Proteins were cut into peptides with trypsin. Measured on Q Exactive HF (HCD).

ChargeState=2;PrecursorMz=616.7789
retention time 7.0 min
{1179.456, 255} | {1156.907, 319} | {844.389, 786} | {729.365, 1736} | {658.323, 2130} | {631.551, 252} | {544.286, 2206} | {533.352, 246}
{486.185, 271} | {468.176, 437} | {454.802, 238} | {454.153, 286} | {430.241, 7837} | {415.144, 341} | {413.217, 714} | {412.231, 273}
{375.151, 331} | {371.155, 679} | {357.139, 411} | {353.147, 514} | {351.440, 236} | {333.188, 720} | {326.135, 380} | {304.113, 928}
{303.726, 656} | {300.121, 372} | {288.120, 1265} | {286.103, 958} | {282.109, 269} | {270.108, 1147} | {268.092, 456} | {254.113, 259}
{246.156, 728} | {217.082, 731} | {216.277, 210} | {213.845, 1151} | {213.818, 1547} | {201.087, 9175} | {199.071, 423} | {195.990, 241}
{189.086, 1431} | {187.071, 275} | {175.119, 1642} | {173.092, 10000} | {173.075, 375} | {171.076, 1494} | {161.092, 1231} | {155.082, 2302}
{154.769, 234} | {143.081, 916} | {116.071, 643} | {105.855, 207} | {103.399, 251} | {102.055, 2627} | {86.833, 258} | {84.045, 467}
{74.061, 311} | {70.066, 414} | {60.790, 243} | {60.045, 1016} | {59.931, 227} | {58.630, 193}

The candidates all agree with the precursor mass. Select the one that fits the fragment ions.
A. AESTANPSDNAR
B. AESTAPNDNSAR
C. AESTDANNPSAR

C, which is AESTDANNPSAR. A count of matched b and y ions gives 5 for A, 6 for B and 10 for C.

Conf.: 99%
Assigned peaks: 60.05 -> imm(S), 70.07 -> imm(P), 74.06 -> imm(T), 84.05 -> imm(E-H2O), 102.06 -> imm(E), 161.09 -> int ST-CO, 171.08 -> int ST-H2O, 173.09 -> a2, 175.12 -> y1, 187.07 -> int DA, 189.09 -> int ST, 199.07 -> int ES-H2O, 201.09 -> b2, 217.08 -> int ES, 246.16 -> y2, 270.11 -> b3-H2O, 286.10 -> int STD-H2O, 288.12 -> b3, 304.11 -> int STD, 333.19 -> y3, 371.16 -> b4-H2O, 375.15 -> int STDA, 412.23 -> y4-H2O, 413.22 -> y4-NH3, 430.24 -> y4, 486.19 -> b5-H2O, 544.29 -> y5, 658.32 -> y6, 729.37 -> y7, 844.39 -> y8